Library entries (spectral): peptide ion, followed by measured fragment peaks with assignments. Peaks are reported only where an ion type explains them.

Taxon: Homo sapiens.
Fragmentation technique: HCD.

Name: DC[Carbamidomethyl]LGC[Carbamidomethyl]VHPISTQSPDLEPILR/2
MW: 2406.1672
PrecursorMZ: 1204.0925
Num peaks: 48
110.072 8 immonium H
133.043 2 immonium C(cam)
175.119 14 y(1)+
211.144 2 int(PI)
235.119 5 int(HP)
276.065 8 b(2)+
288.203 2 y(2)+
331.143 3 int(C[Carbamidomethyl]LG)
389.148 5 b(3)+
446.170 6 b(4)+
454.186 3 int(GC[Carbamidomethyl]VH)
481.312 5 y(4)-NH3+
498.339 35 y(4)+
606.201 9 b(5)+
627.379 5 y(5)+
677.274 4 a(6)+
705.268 10 b(6)+
740.466 30 y(6)+
783.433 5 y(14)++
814.332 25 a(7)+
842.327 55 b(7)+
842.954 13 y(15)-H2O++
851.959 12 y(15)++
939.374 3 b(8)+
952.546 14 y(8)+
981.507 4 y(17)++
1010.025 5 y(18)++
1024.470 5 a(9)+
1039.576 9 y(9)+
1052.463 11 b(9)+
1066.562 4 y(19)++
1121.492 2 b(10)-H2O+
1139.497 3 b(10)+
1146.578 11 y(20)++
1167.640 5 y(10)+
1195.093 6 precursor-H2O++
1195.583 11 precursor-NH3++
1268.684 8 y(11)+
1355.717 21 y(12)+
1368.599 3 b(12)+
1455.632 4 b(13)+
1468.800 6 y(13)+
1547.844 3 y(14)-H2O+
1565.853 100 y(14)+
1667.711 8 b(15)+
1702.914 16 y(15)+
1801.990 2 y(16)+
1909.850 7 b(17)+
Probability: 0.99

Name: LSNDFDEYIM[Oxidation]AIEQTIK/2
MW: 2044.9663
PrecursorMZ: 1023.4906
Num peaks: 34
120.080 42 immonium F
129.102 32 y(1)-H2O+
147.112 35 y(1)+
173.128 15 a(2)+
201.122 38 b(2)+
202.082 12 int(SN)
230.076 29 int(ND)
260.196 15 y(2)+
317.108 69 int(SND)
361.242 35 y(3)+
377.144 11 int(NDF)
378.128 9 int(DFD)
408.138 14 int(DEY)
412.179 10 b(4)-H2O+
430.191 62 b(4)+
464.178 10 int(SNDF)
489.302 50 y(4)+
492.172 10 int(NDFD)
600.335 11 y(5)-H2O+
618.344 78 y(5)+
692.287 9 b(6)+
731.426 40 y(6)+
802.463 49 y(7)+
803.318 8 b(7)-H2O+
949.500 100 y(8)+
966.374 10 b(8)-H2O+
998.588 44 y(9)-CH4SO+
1062.584 72 y(9)+
1161.644 33 y(10)-CH4SO+
1225.634 45 y(10)+
1290.681 16 y(11)-CH4SO+
1354.683 29 y(11)+
1405.713 37 y(12)-CH4SO+
1469.712 48 y(12)+
Probability: 0.99

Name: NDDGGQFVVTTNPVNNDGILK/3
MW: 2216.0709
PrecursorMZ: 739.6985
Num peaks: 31
120.081 35 immonium F
129.102 34 y(1)-H2O+
130.086 18 y(1)-NH3+
147.113 30 y(1)+
169.133 20 int(PV-CO)
183.113 9 int(VT-H2O)
187.144 21 y(3)++
197.128 12 int(PV)
201.123 12 int(VT)
202.082 21 a(2)+
212.102 9 int(NP)
213.050 9 b(2)-NH3+
216.098 14 int(TN)
230.077 39 b(2)+
260.196 16 y(2)+
284.197 14 int(GIL)
311.171 10 int(NPV)
345.101 9 b(3)+
430.302 22 y(4)+
485.272 35 y(9)++
659.376 11 y(6)+
717.246 12 b(7)-NH3+
734.271 22 b(7)+
773.413 51 y(7)+
816.314 11 b(8)-NH3+
833.338 22 b(8)+
872.484 15 y(8)+
969.534 100 y(9)+
1083.576 19 y(10)+
1184.626 9 y(11)+
1285.684 8 y(12)+
Probability: 0.99

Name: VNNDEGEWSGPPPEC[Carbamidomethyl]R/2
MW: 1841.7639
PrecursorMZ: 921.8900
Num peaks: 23
175.119 14 y(1)+
214.118 18 b(2)+
229.092 4 int(NN)
230.076 6 int(ND)
311.133 4 b(3)-NH3+
328.159 4 b(3)+
335.148 29 y(2)+
344.118 8 int(NND)
359.120 4 int(NDE)
443.187 6 b(4)+
473.161 6 int(NNDE)
555.208 4 b(5)-NH3+
561.245 34 y(4)+
658.299 37 y(5)+
741.264 4 b(7)-NH3+
755.350 75 y(6)+
812.370 100 y(7)+
899.401 95 y(8)+
1085.481 63 y(9)+
1214.535 7 y(10)+
1271.547 44 y(11)+
1400.601 17 y(12)+
1515.606 6 y(13)+
Probability: 0.99

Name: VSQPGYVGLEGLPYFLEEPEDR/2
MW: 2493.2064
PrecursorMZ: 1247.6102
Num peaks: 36
136.075 7 immonium Y
155.081 10 int(PG)
169.097 3 b(2)-H2O+
175.118 18 y(1)+
226.117 3 int(QP)
290.146 13 y(2)+
297.155 7 b(3)-H2O+
318.143 34 int(PGY)
401.180 8 y(3)-H2O+
417.211 29 int(PGYV)
474.233 6 int(PGYVG)
499.207 4 y(4)-NH3+
516.236 45 y(4)+
521.271 3 int(LPYF)
587.320 9 int(PGYVGL)
614.291 10 b(6)-H2O+
632.302 9 b(6)+
645.282 18 y(5)+
713.358 4 b(7)-H2O+
731.370 7 b(7)+
774.319 12 y(6)+
779.362 3 int(PYFLEE)
887.405 15 y(7)+
1034.474 11 y(8)+
1090.527 12 y(19)++
1145.549 5 y(20)-H2O++
1197.540 3 y(9)+
1200.614 4 b(12)+
1294.590 100 y(10)+
1407.676 8 y(11)+
1464.696 28 y(12)+
1593.738 17 y(13)+
1706.831 7 y(14)+
1763.842 42 y(15)+
1862.903 13 y(16)+
2180.031 4 y(19)+
Probability: 0.99